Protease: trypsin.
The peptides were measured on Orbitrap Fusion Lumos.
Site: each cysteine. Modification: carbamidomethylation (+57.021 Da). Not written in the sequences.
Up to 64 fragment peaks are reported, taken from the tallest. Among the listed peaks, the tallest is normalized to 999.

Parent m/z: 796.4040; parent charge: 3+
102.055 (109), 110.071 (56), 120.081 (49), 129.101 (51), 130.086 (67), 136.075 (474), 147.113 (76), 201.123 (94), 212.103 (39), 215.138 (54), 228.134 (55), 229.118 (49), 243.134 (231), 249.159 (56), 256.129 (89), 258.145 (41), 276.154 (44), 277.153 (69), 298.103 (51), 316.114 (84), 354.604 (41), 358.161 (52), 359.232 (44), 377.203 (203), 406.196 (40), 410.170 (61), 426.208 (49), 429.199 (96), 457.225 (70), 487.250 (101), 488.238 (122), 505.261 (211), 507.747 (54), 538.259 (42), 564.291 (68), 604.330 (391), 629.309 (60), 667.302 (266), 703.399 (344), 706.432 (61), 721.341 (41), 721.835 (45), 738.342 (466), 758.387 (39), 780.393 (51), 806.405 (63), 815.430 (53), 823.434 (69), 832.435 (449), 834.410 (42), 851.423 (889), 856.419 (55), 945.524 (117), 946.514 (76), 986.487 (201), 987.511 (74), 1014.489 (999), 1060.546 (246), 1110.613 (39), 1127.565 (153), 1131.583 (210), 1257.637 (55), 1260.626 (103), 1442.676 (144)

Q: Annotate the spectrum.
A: 147.113 = y1 +K | 276.154 = y2 +E | 377.203 = y3 +T | 505.261 = y4 +Q | 604.330 = y5 +V | 703.399 = y6 +V | 832.435 = y7 +E | 945.524 = y8 +L | 1060.546 = y9 +D | 1131.583 = y10 +A | 1260.626 = y11 +E | 538.259 = b5 | 667.302 = b6 +E | 738.342 = b7 +A | 851.423 = b8 +L | 426.208 = b8++ | 1014.489 = b9 +Y | 507.747 = b9++ | 1127.565 = b10 +L | 564.291 = b10++ | 1442.676 = b13 +EAD | 721.835 = b13++ | 129.101 = y1-H2O | 130.086 = y1-NH3 | 258.145 = y2-H2O | 487.250 = y4-H2O | 488.238 = y4-NH3 | 823.434 = a8 | 986.487 = a9 | 201.123 = internal SI | 215.138 = internal IE-CO | 228.134 = internal VQ | 229.118 = internal DL | 243.134 = internal IE | 249.159 = internal LY-CO | 277.153 = internal LY | 298.103 = internal EAD-H2O | 316.114 = internal EAD | 358.161 = internal DLE | 406.196 = internal YLE | 429.199 = internal LEAD | 457.225 = internal DLEV | 102.055 = immonium E | 110.071 = immonium H | 136.075 = immonium Y

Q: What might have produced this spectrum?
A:
  ASIEHEALYLEADLEVVQTEK (0.99)

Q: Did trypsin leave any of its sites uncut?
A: None.

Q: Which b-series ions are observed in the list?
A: b5, b6, b7, b8, b9, b10 and b13.

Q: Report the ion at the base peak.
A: m/z 1014.489 is labelled b9, which refers to the first 9 residues (ASIEHEALY), charge 1+.